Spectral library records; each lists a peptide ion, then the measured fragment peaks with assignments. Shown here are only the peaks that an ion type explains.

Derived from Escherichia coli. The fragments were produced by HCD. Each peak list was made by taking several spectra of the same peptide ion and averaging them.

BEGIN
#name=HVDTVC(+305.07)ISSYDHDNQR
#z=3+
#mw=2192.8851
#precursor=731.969
175.119,36 "y1"
209.140,100 "a2"
237.134,80 "b2"
286.150,10 "y2-17"
334.149,8 "b3-18"
335.154,13 "y5^2+"
352.161,7 "b3"
417.221,28 "y3"
532.247,23 "y4"
534.267,9 "b5-18"
552.277,11 "b5"
669.306,52 "y5"
784.334,21 "y6"
947.394,21 "y7"
979.392,7 "y14^2+"
1034.426,32 "y8"
1121.459,40 "y9"
END
Chance of being right: 0.99